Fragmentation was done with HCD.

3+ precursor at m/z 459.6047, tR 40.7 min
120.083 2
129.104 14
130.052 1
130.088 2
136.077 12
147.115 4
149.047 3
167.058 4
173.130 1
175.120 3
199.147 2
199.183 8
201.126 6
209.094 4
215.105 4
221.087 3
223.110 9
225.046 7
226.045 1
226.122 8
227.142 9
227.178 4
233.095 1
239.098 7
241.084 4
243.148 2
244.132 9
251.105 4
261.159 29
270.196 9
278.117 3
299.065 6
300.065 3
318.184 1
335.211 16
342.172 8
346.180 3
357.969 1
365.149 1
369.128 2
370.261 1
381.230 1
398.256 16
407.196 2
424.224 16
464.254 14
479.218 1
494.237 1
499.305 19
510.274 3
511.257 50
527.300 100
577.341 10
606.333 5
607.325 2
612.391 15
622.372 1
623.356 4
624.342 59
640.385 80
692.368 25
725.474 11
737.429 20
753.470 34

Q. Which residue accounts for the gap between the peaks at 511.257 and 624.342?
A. The residue mass of leucine or isoleucine (L/I) is 113.084, which matches the gap of 113.085.

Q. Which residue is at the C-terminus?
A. It is lysine (K).

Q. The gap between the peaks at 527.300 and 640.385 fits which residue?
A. The two peaks differ by 113.085; this matches leucine or isoleucine (L/I), residue mass 113.084.

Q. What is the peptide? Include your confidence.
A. RLQELILSYNK
Confidence: 99%

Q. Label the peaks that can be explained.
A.
- y1-H2O, 129.10
- y1-NH3, 130.09
- Y immonium, 136.08
- y1, 147.12
- internal-LS-CO, 173.13
- internal-LI-CO, 199.18
- internal-LS, 201.13
- internal-SY-CO, 223.11
- internal-LI, 227.18
- internal-SY-H2O, 233.10
- y2-H2O, 243.15
- y2-NH3, 244.13
- internal-SY, 251.11
- y2, 261.16
- b2, 270.20
- internal-YN, 278.12
- internal-SYN, 365.15
- a3, 370.26
- b3-NH3, 381.23
- b3, 398.26
- y3-NH3, 407.20
- y3, 424.22
- a4, 499.31
- b4-NH3, 510.27
- y4, 511.26
- b4, 527.30
- y5-H2O, 606.33
- a5, 612.39
- b5-H2O, 622.37
- b5-NH3, 623.36
- y5, 624.34
- b5, 640.39
- a6, 725.47
- y6, 737.43
- b6, 753.47